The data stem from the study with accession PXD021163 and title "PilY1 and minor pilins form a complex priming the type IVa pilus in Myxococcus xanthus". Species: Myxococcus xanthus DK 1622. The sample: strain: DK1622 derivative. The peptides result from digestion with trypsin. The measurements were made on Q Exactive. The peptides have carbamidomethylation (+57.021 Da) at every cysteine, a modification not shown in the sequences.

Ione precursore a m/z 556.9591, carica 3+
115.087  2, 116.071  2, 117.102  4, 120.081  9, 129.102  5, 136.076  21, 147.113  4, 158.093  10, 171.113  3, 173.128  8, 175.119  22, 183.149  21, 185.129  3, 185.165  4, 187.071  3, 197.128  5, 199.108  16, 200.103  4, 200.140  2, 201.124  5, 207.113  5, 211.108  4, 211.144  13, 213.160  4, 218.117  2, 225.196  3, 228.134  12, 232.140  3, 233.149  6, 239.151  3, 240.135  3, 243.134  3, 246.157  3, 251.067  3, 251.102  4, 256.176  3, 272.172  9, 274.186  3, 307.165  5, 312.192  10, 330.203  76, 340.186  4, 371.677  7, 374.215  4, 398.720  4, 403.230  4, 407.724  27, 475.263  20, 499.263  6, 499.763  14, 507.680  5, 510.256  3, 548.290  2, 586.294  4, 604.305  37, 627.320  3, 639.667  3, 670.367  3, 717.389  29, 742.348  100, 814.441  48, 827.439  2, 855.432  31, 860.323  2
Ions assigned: 120.081 [b2-NH3^2]; 158.093 [y1-NH3]; 175.119 [y1]; 183.149 [int LP-CO]; 187.071 [int DA]; 200.103 [int QA]; 211.144 [int LP]; 239.151 [b2-NH3]; 243.134 [int LE]; 246.157 [y2]; 256.176 [b2]; 340.186 [int PLE]; 371.677 [b7^2]; 374.215 [y3]; 398.720 [y7-H2O^2]; 407.724 [y7^2]; 475.263 [y4]; 499.263 [b4]; 586.294 [y5-H2O]; 604.305 [y5]; 627.320 [b6]; 717.389 [y6]; 742.348 [b7]; 814.441 [y7]; 827.439 [a8]; 855.432 [b8]
Best match: VRQDAGDLPLETQAR (confidence 99%)
Elemental formula: C69H117N23O25 | Precursor mass error: -2.2 ppm | Explained intensity: 60% | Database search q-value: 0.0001 | Protein: TonB-dependent receptor (MXAN_0518, Q1DEY6) | Location: 663-677 | Neutral mass: 1667.855 Da